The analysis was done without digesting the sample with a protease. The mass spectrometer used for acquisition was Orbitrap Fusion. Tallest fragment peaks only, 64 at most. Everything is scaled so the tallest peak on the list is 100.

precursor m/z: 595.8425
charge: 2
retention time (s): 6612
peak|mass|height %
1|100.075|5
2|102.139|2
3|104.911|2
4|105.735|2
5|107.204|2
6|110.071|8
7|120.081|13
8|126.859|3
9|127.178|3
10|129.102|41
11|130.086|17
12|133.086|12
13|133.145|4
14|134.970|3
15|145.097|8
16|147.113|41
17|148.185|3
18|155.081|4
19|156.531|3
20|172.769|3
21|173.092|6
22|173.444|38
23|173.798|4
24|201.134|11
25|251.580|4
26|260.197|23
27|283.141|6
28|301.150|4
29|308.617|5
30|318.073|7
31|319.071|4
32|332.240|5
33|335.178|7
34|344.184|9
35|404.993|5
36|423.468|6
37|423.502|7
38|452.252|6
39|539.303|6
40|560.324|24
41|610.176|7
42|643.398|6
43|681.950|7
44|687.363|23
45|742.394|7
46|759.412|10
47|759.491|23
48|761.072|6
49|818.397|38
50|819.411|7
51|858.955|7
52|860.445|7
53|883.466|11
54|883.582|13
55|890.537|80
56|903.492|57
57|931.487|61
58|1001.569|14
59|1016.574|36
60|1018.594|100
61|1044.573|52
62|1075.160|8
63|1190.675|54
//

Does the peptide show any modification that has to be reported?
No.

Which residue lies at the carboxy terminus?
Lysine (K).

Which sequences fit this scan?
ATQMVRMILK
Est. probability: 0.99
Next best: none in contention

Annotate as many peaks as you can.
147.113	y1
260.197	y2
759.491	y6
890.537	y7
1018.594	y8
560.324	y9^2+
173.092	b2
301.150	b3
687.363	b6
344.184	b6^2+
818.397	b7
931.487	b8
1044.573	b9
129.102	y1-18
130.086	y1-17
643.398	y5-17
1001.569	y8-17
155.081	b2-18
283.141	b3-18
335.178	b6-18^2+
145.097	a2
903.492	a8
1016.574	a9
1190.675	p